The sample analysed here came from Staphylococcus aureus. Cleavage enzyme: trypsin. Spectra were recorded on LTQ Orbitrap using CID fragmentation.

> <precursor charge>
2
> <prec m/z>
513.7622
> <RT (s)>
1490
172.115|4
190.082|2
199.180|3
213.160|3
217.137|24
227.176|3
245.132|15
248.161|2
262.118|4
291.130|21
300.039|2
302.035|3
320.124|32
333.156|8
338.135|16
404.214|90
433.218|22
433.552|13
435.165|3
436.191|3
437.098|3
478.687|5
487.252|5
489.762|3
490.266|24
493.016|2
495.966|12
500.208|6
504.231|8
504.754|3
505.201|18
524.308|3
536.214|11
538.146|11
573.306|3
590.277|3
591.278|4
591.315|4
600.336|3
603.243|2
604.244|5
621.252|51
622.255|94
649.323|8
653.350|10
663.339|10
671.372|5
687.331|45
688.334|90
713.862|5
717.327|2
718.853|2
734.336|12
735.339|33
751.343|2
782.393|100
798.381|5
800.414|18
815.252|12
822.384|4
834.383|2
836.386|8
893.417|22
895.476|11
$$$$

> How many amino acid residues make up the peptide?
It contains 8 residues.

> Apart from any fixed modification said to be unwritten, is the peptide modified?
No reportable modification.

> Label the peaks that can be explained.
y2 248.16; y4 524.31; y5 653.35; y6 782.39; y7 895.48; b2 245.13; a2 217.14; precursor-H2O++ 504.75

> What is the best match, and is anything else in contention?
MIEEYITK, probability 0.99

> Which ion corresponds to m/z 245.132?
Peak at m/z 245.132, assigned b2: the first 2 residues (MI), charge 1+.

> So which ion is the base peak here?
m/z 782.393 is y6: the last 6 residues (EEYITK), charge 1+.

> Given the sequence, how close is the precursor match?
The m/z calculates to 513.7624, so the error is -0.5 ppm.

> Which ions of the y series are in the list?
y2, y4, y5, y6 and y7.